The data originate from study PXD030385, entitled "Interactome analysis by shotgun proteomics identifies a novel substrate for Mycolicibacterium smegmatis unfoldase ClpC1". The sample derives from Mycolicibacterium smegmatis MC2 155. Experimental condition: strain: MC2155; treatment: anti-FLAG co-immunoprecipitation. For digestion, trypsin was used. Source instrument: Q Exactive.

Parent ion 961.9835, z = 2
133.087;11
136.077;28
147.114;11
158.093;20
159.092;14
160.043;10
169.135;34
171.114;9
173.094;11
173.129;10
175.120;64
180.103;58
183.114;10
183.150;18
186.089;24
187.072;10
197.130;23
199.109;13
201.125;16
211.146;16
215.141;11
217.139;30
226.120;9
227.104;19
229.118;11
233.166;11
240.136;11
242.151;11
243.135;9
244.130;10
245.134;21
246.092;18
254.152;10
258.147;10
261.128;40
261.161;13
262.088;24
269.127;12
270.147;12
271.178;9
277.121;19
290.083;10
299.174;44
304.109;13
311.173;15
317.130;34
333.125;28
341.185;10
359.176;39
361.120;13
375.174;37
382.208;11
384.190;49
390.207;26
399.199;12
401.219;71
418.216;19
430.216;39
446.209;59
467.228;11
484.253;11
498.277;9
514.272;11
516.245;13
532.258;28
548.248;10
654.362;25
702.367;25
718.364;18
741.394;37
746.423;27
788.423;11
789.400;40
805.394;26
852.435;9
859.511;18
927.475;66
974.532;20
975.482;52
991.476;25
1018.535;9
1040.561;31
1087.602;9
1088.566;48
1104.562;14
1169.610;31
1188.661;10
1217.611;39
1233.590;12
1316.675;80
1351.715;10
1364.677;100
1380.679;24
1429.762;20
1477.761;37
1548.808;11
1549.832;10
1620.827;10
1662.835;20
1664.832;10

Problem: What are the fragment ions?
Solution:
| m/z | ion |
|---|---|
| 175.12 | y(1) +R |
| 401.22 | y(3) +PE |
| 532.26 | y(4) +M |
| 702.37 | y(6) +GI |
| 789.40 | y(7) +S |
| 975.48 | y(8) +W |
| 1088.57 | y(9) +L |
| 1217.61 | y(10) +E |
| 1364.68 | y(11) +F |
| 1477.76 | y(12) +I |
| 1548.81 | y(13) +A |
| 1662.84 | y(14) +N |
| 261.13 | b(2) +IM(+15.99) |
| 375.17 | b(3) +N |
| 446.21 | b(4) +A |
| 158.09 | y(1)-17 |
| 384.19 | y(3)-17 |
| 197.13 | b(2)-64 |
| 311.17 | b(3)-64 |
| 418.22 | a(4) |
| 240.14 | internal SGI-18 |
| 258.15 | internal SGI |
| 299.17 | internal NAI |
| 333.13 | internal M(+15.99)NA |
| 390.21 | internal IFE |
| 159.09 | immonium W |

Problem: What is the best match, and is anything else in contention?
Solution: IM(+15.99)NAIFELWSGIMPER (secure)